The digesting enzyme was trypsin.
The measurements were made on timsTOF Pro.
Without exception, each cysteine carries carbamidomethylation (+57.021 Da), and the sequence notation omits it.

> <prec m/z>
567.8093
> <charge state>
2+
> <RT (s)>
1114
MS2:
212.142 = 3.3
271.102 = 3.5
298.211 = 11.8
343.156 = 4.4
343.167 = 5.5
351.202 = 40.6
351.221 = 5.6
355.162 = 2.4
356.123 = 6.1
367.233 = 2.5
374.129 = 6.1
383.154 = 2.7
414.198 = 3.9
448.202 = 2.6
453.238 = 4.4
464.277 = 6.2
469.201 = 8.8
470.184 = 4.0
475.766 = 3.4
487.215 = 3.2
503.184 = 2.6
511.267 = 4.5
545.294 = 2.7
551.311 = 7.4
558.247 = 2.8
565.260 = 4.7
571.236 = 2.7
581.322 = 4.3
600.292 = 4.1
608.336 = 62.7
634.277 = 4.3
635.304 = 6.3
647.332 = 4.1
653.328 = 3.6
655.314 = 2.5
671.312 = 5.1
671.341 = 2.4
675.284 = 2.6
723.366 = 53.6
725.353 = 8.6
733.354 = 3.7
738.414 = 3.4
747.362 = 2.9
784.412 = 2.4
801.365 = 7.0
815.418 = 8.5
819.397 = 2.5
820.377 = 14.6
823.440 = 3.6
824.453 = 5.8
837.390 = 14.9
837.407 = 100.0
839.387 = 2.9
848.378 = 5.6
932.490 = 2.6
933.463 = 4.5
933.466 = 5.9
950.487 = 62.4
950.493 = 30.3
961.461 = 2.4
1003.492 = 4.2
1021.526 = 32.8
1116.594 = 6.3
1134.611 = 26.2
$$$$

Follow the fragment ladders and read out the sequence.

From precursor m/z 567.8093 and charge 2+, the neutral mass comes to 1133.604 Da.

Starting from water plus a proton (19.018), the y series reads from the C-terminus:
y(n) 351.202: +332.184 = a gap that this step does not resolve
y(n) 551.311: +200.109 = a gap that may be L/I + S, or T + V (this step gives no order)
y(n) 608.336: +57.025 = G
y(n) 723.366: +115.030 = D
y(n) 837.407: +114.041 = N
y(n) 950.493: +113.086 = L/I
y(n) 1021.526: +71.033 = A
From the final y ion to the full peptide (MH+): 113.09 = L/I

b ladder as read from the N-terminus, with a proton (1.007) as the base:
b(n) 298.211: +297.204 = a gap that this step does not resolve
b(n) 671.341: +373.130 = a gap that this step does not resolve
b(n) 784.412: +113.071 = L/I
Difference between MH+ less water and the last b ion: 332.19 = a gap that this step does not resolve

The complement of y 551.311 lies 87.03 from b 671.341: S

What the steps support is LALNDGSL<332.184>; they leave the rest open. I and L are not distinguished.

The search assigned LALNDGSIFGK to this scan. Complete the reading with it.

FGK weighs 332.185, for the gap of 332.184.
Peptide mass: 1133.608 Da (calculated).

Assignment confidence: high, 99%
Fragment ions:
- 351.202: y3
- 551.311: y5
- 608.336: y6
- 723.366: y7
- 837.407: y8
- 950.493: y9
- 1021.526: y10
- 511.267: y10²⁺
- 298.211: b3
- 671.341: b7
- 784.412: b8
- 819.397: y8-H2O
- 820.377: y8-NH3
- 932.490: y9-H2O
- 933.466: y9-NH3
- 653.328: b7-H2O
- 1134.611: precursor
- 374.129: int(NDGS)
- 414.198: int(ALND)